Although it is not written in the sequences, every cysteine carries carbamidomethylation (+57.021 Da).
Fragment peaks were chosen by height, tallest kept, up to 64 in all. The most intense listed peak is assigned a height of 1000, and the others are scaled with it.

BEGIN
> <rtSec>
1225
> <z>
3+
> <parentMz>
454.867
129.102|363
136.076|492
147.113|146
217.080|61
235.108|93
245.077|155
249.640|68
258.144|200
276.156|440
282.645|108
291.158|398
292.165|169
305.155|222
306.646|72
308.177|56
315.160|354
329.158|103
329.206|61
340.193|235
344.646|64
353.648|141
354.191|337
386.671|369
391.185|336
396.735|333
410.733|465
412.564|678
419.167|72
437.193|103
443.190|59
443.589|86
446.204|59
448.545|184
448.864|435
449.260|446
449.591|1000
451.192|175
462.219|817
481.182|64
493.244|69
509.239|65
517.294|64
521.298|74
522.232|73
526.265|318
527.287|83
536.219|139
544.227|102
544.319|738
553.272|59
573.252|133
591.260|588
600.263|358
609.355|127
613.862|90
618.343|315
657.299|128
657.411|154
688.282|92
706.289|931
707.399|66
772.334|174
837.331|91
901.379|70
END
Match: YKYAMDEADEK
Estimated probability: 99%
Calculated mass: 1361.5809 Da
Bonds covered: 9 of 10
Measured neutral mass: 1361.579 Da
Labelled peaks: 129.10 y1-H2O; 136.08 imm(Y); 147.11 y1; 217.08 internal DE-CO; 235.11 internal YA; 245.08 internal DE; 258.14 y2-H2O; 276.16 y2; 292.17 b2; 329.16 b5++; 344.65 y6-H2O++; 353.65 y6++; 386.67 b6++; 391.19 y3; 419.17 y7++; 448.86 p-H2O+++; 451.19 b7++; 462.22 y4; 509.24 b4-NH3; 526.27 b4; 536.22 y9++; 544.23 b9++; 573.25 y5-H2O; 591.26 y5; 600.26 y10++; 657.30 b5; 688.28 y6-H2O; 706.29 y6; 772.33 b6; 837.33 y7; 901.38 b7

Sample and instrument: Sample details: run type: standard. Peptides were fragmented with HCD. These are synthetic peptides, not a digest.